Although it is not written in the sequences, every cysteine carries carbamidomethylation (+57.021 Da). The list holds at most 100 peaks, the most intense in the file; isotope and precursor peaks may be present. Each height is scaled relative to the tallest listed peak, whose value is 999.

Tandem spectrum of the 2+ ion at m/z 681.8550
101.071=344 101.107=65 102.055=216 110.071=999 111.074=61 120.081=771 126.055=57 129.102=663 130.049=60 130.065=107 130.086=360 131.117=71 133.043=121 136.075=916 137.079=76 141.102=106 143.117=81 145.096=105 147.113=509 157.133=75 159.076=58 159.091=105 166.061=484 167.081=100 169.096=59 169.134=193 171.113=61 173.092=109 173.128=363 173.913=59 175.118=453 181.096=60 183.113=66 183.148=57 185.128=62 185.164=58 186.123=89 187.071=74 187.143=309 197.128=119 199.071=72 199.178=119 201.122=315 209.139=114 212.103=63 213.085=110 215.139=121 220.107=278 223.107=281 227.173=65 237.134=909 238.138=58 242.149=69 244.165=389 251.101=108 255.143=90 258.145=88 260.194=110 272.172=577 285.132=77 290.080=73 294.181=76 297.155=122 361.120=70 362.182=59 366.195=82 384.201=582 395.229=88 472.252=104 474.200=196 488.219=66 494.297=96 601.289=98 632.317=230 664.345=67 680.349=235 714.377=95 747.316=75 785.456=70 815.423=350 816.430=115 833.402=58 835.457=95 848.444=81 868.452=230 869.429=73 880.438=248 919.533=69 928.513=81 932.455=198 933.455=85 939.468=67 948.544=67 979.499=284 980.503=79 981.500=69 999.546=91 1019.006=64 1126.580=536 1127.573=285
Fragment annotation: 101.107: Imm-K, 102.055: Imm-E, 110.071: Imm-H, 111.074: Imm-H M+1, 120.081: Imm-F, 129.102: y1-H2O, 130.086: y1-NH3, 147.113: y1, 209.139: a2, 237.134: b2, 238.138: b2 M+1, 294.181: y2, 366.195: b3-H2O, 384.201: b3, 395.229: y3, 494.297: y4, 632.317: y11²⁺, 880.438: y8, 979.499: y9, 980.503: y9 M+1, 981.500: y9 M+2, 1126.580: y10
Possible peptides: {"VHFVAEGEVTFK": 0.99}
Modifications: none
Calculated monoisotopic mass: 1361.6980 Da
Precursor mass error: -1.8 ppm
Intensity explained: 39%
Backbone bonds with an ion: 8 of 11
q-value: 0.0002
Taxon: Mytilus edulis
Precursor neutral mass: 1361.695 Da
Order not fixed by the main ion series: A5-E8

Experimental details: Taxonomy: Mytilus edulis. The sample: material: digestive gland mitochondria; extract: phosphoprotein enrichment; treatment: normoxic control. Proteins were cut into peptides with trypsin. Instrument for these spectra: Q Exactive.